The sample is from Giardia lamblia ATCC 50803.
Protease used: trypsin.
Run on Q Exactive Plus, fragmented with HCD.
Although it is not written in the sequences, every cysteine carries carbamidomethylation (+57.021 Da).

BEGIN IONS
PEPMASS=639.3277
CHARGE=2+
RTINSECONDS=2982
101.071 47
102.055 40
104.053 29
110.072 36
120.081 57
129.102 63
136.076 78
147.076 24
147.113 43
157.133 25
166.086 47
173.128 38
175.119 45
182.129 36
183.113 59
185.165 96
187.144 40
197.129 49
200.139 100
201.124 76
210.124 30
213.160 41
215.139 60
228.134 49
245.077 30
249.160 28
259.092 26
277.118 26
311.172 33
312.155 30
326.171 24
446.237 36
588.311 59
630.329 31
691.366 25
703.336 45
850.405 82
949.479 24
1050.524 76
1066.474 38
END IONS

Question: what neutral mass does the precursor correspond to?
1276.641 Da, found by subtracting 1.00728 from the m/z and multiplying the difference by 2.

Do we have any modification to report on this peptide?
No reportable modification.

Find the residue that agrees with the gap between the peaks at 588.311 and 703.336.
The gap comes to 115.025. The residue that fits is aspartate (D), residue mass 115.027.

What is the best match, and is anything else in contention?
QVTVFDAAPSSR - confident

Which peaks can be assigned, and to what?
101.071,a1
120.081,imm F
173.128,int(VT-CO)
175.119,y1
183.113,int(VT-H2O)
200.139,a2
201.124,int(VT)
210.124,b2-H2O
228.134,b2
311.172,b3-H2O
312.155,b3-NH3
446.237,y4
588.311,y6
630.329,precursor-H2O++
703.336,y7
850.405,y8
949.479,y9
1050.524,y10

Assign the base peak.
The ion a2 gives the peak at m/z 200.139; it corresponds to the first 2 residues (QV), charge 1+, minus CO.

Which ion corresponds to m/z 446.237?
The ion y4 accounts for m/z 446.237: the last 4 residues (PSSR), charge 1+.

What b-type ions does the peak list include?
b2.

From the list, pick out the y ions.
y1, y4, y6, y7, y8, y9 and y10.